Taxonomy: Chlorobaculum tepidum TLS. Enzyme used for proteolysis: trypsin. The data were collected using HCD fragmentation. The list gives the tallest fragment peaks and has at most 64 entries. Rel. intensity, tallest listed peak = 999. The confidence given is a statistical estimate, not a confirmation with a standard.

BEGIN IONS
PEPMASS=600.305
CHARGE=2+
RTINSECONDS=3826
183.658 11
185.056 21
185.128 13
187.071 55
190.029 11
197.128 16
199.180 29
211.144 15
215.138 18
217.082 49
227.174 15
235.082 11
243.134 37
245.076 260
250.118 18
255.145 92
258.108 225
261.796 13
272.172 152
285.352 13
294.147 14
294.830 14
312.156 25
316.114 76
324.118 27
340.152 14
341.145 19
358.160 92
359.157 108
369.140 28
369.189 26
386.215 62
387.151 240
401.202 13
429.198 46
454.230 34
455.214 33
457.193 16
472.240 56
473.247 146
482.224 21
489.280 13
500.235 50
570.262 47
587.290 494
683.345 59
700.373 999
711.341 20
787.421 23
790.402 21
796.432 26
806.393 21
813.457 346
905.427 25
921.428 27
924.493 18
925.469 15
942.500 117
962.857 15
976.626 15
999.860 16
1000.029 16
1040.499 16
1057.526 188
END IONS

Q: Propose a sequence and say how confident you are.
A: AADEILNSNPR - 99%

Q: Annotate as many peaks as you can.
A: internal-AD 187.07 | internal-IL-CO 199.18 | internal-EI-CO 215.14 | internal-DE-CO 217.08 | internal-IL 227.17 | internal-EI 243.13 | internal-DE 245.08 | y2-NH3 255.15 | b3 258.11 | y2 272.17 | y5++ 294.15 | internal-ADE 316.11 | internal-DEI-H2O 340.15 | internal-DEI 358.16 | a4 359.16 | b4-H2O 369.14 | y3-NH3 369.19 | y3 386.22 | b4 387.15 | internal-ADEI 429.20 | a5 472.24 | y4 473.25 | b5-H2O 482.22 | b5 500.24 | y5-NH3 570.26 | y5 587.29 | y6-NH3 683.35 | y6 700.37 | y7-NH3 796.43 | y7 813.46 | y8-H2O 924.49 | y8-NH3 925.47 | y8 942.50 | y9-NH3 1040.50 | y9 1057.53

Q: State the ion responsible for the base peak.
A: The signal at m/z 700.373 is annotated y6: the last 6 residues (LNSNPR), charge 1+.

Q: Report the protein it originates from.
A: 4-hydroxy-tetrahydrodipicolinate reductase (dapB, Q8KBD8), residues 149 to 159.

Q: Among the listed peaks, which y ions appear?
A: y2, y3, y4, y5, y6, y7, y8 and y9.